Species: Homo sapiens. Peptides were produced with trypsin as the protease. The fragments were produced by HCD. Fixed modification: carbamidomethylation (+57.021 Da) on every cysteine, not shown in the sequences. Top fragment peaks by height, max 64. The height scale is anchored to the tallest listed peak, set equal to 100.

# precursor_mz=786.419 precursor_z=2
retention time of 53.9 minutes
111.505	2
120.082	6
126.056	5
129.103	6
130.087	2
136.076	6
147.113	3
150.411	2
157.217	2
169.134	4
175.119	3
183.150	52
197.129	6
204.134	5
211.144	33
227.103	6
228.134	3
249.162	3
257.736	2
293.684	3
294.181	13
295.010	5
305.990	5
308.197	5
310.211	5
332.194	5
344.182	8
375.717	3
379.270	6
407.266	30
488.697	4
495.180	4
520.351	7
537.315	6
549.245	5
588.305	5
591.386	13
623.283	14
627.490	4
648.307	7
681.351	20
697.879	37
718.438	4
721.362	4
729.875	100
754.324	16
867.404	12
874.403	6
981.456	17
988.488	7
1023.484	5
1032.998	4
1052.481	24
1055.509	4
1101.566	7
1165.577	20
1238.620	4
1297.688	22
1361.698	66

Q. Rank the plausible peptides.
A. LPPVLANLMGSM(ox)GAGK (98%)

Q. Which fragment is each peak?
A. y1-H2O = 129.103, y1-NH3 = 130.087, y1 = 147.113, int. PV-CO = 169.134, a2 = 183.150, int. PV = 197.129, y2 = 204.134, b2 = 211.144, int. NL = 228.134, int. PPV = 294.181, b3 = 308.197, int. PVL = 310.211, y4 = 332.194, a4 = 379.270, b4 = 407.266, b5 = 520.351, b6 = 591.386, y7 = 623.283, y14++ = 681.351, y15-CH4SO++ = 697.879, y15-NH3++ = 721.362, y15++ = 729.875, y8 = 754.324, y9 = 867.404, y10 = 981.456, y11-CH4SO = 988.488, y11 = 1052.481, y12 = 1165.577, y14-CH4SO = 1297.688, y14 = 1361.698

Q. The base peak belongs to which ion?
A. Identity of m/z 729.875: y15++ - the last 15 residues (PPVLANLMGSMGAGK), charge 2+.

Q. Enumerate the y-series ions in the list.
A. y1, y2, y4, y7, y8, y9, y10, y11, y12, y14 and y15.

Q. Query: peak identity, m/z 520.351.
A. The ion at m/z 520.351 is b5, corresponding to the first 5 residues (LPPVL), charge 1+.